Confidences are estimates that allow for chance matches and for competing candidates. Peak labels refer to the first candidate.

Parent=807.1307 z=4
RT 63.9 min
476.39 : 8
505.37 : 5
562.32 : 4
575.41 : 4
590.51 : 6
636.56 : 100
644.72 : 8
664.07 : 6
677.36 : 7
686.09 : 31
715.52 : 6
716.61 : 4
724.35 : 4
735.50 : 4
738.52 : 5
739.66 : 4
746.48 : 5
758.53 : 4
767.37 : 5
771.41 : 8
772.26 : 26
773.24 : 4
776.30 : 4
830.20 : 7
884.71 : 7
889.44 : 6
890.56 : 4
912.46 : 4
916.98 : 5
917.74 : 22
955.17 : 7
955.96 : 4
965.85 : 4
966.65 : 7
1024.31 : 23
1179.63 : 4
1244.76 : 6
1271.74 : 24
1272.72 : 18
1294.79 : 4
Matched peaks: y_4 = 476.39 | y_5 = 575.41 | y_6 = 738.52 | y_10 = 1179.63 | y_10 2+ = 590.51 | y_11 = 1294.79 | b_5 = 636.56 | b_12 2+ = 664.07 | b_17 2+ = 916.98 | b_18 2+ = 966.65 | b_18 3+ = 644.72 | b_19 2+ = 1024.31 | b_23 2+ = 1244.76
Match: (cam)-TDKHPASNFGDVSTFGNVDPTNEYVISTR
Assignment confidence: 0.15
Close rivals: TDKH(cam)PASNFGDVSTFGNVDPTNEYVISTR (0.10); TD(cam)KHPASNFGDVSTFGNVDPTNEYVISTR (0.05)
The fragments leave the site open.
Precursor neutral mass: 3224.494 Da

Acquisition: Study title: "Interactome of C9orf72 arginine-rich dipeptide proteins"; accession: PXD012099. organism=Drosophila melanogaster. Recorded for this sample: material: brain (adult neurons); genotype: elavGS-driven polyPR (90-100 repeats) with GSTAP tag; treatment: bait: polyPR; extract: tandem affinity purification (GSTAP). Digestion was done with trypsin. The mass spectrometer used was LTQ Orbitrap Velos, with CID as the fragmentation method. The fragment scans are low resolution (about ±0.5 m/z).